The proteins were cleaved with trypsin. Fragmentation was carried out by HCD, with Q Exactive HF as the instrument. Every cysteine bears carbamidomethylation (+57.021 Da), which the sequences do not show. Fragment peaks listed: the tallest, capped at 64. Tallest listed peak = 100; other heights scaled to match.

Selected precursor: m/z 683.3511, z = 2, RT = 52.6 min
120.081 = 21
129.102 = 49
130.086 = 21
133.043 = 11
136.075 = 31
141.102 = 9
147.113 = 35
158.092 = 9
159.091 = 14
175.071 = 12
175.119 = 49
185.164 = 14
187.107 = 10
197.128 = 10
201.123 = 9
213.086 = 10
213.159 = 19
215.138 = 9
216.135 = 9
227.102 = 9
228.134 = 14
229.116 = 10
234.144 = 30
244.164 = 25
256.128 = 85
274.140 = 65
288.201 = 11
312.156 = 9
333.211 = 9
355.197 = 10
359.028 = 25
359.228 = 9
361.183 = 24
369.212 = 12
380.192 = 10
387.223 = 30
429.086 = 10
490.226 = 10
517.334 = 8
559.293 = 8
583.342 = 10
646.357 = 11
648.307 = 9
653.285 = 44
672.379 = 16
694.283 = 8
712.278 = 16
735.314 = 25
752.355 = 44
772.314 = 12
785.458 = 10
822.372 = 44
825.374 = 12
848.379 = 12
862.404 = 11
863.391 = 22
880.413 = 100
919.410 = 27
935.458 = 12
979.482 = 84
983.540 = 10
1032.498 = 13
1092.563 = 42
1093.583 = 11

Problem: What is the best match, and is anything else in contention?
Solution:
#1 SSVLVQVYEGER (prob. 99%)

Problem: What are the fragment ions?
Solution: imm. Y = 136.075 | y1-NH3+ = 158.092 | b2+ = 175.071 | y1+ = 175.119 | int VL-CO = 185.164 | int SV = 187.107 | int VL = 213.159 | int VQ = 228.134 | b3-H2O+ = 256.128 | b3+ = 274.140 | a4+ = 359.228 | y3+ = 361.183 | b4-H2O+ = 369.212 | b4+ = 387.223 | y4+ = 490.226 | y5+ = 653.285 | y6+ = 752.355 | y7-H2O+ = 862.404 | y7-NH3+ = 863.391 | y7+ = 880.413 | y8+ = 979.482 | y9+ = 1092.563

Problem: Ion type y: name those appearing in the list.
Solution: y1, y3, y4, y5, y6, y7, y8 and y9.

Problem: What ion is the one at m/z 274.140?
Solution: m/z 274.140 is due to b3+, that is, the first 3 residues (SSV), charge 1+.

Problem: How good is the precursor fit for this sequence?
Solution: Error in ppm: -4.4 (calculated m/z 683.3541).